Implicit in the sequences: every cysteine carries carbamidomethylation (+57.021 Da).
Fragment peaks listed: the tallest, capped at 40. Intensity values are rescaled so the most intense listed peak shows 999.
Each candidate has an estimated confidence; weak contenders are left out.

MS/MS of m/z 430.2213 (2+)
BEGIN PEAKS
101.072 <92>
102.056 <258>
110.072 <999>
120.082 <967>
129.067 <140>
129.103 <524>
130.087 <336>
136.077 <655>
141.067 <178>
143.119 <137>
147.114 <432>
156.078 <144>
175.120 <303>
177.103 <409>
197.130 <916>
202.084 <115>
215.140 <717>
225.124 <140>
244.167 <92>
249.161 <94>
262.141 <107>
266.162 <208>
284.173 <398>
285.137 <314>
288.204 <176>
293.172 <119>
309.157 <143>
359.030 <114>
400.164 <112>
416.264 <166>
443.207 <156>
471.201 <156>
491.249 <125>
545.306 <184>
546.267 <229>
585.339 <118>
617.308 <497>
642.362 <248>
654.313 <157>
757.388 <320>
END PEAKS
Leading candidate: ELADFHK (confidence 95%)
Calculated monoisotopic mass: 858.4236 Da
Precursor error: +5.2 ppm
Intensity explained: 55%
Backbone bonds with an ion: 4 of 6
Source protein: Mannose-1-phosphate guanyltransferase (MPG1, O93827)
Location: 119-125
Stretches of unproven order: E1-L2, D4-F5
Ions assigned: {"102.056": "a1", "110.072": "imm H", "120.082": "imm F", "129.103": "y1-H2O", "130.087": "y1-NH3", "147.114": "y1", "215.140": "a2", "225.124": "b2-H2O", "266.162": "y2-H2O", "284.173": "y2", "285.137": "internal FH", "309.157": "y5 2+", "400.164": "internal DFH", "471.201": "internal ADFH", "546.267": "y4", "617.308": "y5"}

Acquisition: Sample origin: Candida albicans. Sample details: material: isolated mitochondria; extract: FASP trypsin digest. Digested with trypsin. Fragmentation: HCD; instrument: LTQ Orbitrap Elite.